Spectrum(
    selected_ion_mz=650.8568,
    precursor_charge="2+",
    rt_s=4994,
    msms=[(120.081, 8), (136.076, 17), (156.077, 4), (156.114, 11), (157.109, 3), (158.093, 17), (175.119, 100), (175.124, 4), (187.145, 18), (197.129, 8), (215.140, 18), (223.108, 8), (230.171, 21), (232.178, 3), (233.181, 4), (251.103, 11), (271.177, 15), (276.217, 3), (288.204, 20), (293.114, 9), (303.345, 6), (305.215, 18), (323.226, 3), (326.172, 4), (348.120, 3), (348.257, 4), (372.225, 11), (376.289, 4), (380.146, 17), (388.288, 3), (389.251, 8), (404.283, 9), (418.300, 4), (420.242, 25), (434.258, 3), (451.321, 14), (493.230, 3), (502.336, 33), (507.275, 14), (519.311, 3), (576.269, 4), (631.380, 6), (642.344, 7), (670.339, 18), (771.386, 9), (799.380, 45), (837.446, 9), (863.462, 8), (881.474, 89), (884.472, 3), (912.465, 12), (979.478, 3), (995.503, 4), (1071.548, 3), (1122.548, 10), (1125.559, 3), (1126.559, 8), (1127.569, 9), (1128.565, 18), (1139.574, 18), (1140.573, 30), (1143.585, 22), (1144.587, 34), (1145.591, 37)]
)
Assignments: 175.119 (y1 +R), 288.204 (y2 +L), 389.251 (y3 +T), 502.336 (y4 +L), 631.380 (y5 +E), 881.474 (y7 +SY), 420.242 (b1 +[+304.2071]-D), 507.275 (b2 +S), 670.339 (b3 +Y), 799.380 (b4 +E), 912.465 (b5 +L), 157.109 (y1-H2O), 158.093 (y1-NH3), 271.177 (y2-NH3), 372.225 (y3-NH3), 863.462 (y7-H2O), 995.503 (b6-H2O), 771.386 (a4), 884.472 (a5), 642.344 (prec-NH3²⁺), 187.145 (internal-LT-CO), 197.129 (internal-LT-H2O), 215.140 (internal-LT), 223.108 (internal-SY-CO), 251.103 (internal-SY), 293.114 (internal-YE), 380.146 (internal-SYE), 493.230 (internal-SYEL), 136.076 (imm(Y)), 305.215 (cleaved tag)
Candidate: [+304.2071]-DSYELTLR
Match probability: 0.99
Modified residues: a TMTpro tag on the N-terminus; Mass error: -0.4 ppm; Backbone bonds with an ion: 7 of 7; Organism: Rattus norvegicus; Precursor neutral mass: 1299.699 Da; Order not fixed by the main ion series: none

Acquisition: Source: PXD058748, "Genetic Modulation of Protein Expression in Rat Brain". Source species: Rattus norvegicus. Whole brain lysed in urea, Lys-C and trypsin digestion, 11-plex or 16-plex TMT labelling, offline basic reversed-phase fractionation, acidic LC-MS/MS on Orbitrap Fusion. Sample conditions: material: whole brain. Protein digestion was performed with trypsin. Fragmentation was carried out by HCD, with Orbitrap Fusion as the instrument.